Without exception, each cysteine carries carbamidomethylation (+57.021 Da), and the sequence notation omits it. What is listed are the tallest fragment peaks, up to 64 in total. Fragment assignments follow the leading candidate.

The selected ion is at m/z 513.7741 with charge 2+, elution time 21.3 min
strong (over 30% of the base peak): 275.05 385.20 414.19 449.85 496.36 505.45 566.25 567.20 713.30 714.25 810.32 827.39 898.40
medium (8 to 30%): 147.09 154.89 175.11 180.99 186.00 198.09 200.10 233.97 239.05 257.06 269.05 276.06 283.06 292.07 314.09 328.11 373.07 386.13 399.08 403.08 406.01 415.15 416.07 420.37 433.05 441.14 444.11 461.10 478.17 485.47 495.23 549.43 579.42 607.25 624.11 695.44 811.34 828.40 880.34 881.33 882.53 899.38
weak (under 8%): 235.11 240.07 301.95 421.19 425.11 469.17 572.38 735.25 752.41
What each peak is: y1 (147.09), b3 (200.10), y2-H2O (257.06), y2 (275.05), b4 (314.09), y3-H2O (385.20), y3 (403.08), y6^2+ (414.19), b5-NH3 (444.11), y7^2+ (449.85), b5 (461.10), y4 (566.25), y4 isotope (567.20), b6-NH3 (607.25), b6 (624.11), y5 (713.30), y5 isotope (714.25), b7-NH3 (735.25), b7 (752.41), y6 (827.39), y6 isotope (828.40), b8 (880.34), y7-NH3 (881.33), y7 (898.40), y7 isotope (899.38)
Assignment: GAANFYQKK (99%)
PTMs: none
Molecular formula: C47H71N13O13
Precursor error: +4.1 ppm
Matched intensity: 58%
Bond coverage: 7 of 8
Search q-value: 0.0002
Protein match: Cysteine desulfurase IscS (iscS, P0A6B9)
Position in protein: 85-93

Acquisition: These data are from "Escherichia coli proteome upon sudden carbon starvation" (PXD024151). The sample analysed here came from Escherichia coli. Conditions of this sample: material: cells. Proteins were cut into peptides with trypsin. Instrument used: LTQ Orbitrap Elite. Fragmentation used: CID. Expect fragment mass errors of up to 0.5 m/z.